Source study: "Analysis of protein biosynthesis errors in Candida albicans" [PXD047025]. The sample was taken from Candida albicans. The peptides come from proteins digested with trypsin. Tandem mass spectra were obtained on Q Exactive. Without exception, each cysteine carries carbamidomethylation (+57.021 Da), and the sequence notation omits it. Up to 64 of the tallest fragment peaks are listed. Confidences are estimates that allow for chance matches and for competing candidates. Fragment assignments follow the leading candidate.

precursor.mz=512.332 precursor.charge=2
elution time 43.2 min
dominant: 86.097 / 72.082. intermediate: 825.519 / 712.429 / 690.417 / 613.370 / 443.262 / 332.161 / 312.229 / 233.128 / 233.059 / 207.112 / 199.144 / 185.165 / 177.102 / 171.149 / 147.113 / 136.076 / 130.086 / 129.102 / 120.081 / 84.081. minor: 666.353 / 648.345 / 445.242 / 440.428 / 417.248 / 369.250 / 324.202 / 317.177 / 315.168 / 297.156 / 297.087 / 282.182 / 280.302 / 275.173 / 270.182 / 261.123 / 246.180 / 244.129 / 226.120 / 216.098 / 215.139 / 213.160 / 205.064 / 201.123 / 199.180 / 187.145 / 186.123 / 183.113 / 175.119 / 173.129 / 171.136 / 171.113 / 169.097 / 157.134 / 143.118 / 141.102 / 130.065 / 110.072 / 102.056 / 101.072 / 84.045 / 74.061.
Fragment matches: 147.11 is y1 +K, 275.17 is y3 +GA, 443.26 is y5 +PA, 613.37 is y7 +GL, 712.43 is y8 +V, 825.52 is y9 +L, 199.14 is b2 +VV, 312.23 is b3 +L, 129.10 is y1-H2O, 130.09 is y1-NH3, 201.12 is y2-NH3, 171.15 is a2, 141.10 is int(PA-CO), 143.12 is int(GL-CO), 169.10 is int(PA), 171.11 is int(GL), 185.17 is int(VL-CO), 213.16 is int(VL), 226.12 is int(PAG), 270.18 is int(LVG), 282.18 is int(LPA), 297.16 is int(PAGA), 369.25 is int(VLVG), 72.08 is Imm-V, 84.08 is Imm-K-NH3, 86.10 is Imm-L/I
Proposed sequence: VVLVGLPAGAK
Certainty: 0.99
Theoretical neutral mass: 1022.6488 Da
Share of listed intensity explained: 63%
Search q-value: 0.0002
Precursor neutral mass: 1022.649 Da